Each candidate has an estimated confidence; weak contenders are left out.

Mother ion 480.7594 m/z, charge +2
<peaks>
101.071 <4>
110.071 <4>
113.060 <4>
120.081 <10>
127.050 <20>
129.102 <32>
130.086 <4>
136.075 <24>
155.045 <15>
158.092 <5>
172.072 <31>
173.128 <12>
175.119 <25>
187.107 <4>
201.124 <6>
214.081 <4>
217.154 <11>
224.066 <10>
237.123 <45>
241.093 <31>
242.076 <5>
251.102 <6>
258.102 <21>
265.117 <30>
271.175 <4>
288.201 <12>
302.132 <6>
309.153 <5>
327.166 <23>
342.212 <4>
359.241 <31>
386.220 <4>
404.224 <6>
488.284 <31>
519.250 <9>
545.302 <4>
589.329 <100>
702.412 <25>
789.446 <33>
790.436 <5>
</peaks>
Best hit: GNSLTEAIR
Probability: 0.99
Calculated monoisotopic mass: 959.5036 Da
Explained intensity: 57%
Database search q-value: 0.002
Source protein: Uncharacterized protein (AFUB_097500, B0YE15)
Measured neutral mass: 959.504 Da
Identified fragments:
155.05: b2-NH3
158.09: y1-NH3
172.07: b2
173.13: internal SL-CO
175.12: y1
201.12: internal SL
241.09: b3-H2O
242.08: b3-NH3
271.18: y2-NH3
288.20: y2
302.13: internal TEA
342.21: y3-NH3
359.24: y3
386.22: y7-H2O^2
488.28: y4
589.33: y5
702.41: y6
789.45: y7

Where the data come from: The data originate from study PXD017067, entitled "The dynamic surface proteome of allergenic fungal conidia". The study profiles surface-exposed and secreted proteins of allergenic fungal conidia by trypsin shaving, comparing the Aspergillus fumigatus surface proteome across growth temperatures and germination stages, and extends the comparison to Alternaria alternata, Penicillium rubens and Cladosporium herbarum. Live conidia washed in ammonium bicarbonate, shaved with trypsin for 5 min, filtered and dried; secreted proteins purified by C4 SPE and digested. Nano-RSLC C18 reversed-phase, Q Exactive Plus/HF, positive mode, Top10 DDA with HCD. The proteins were cleaved with trypsin.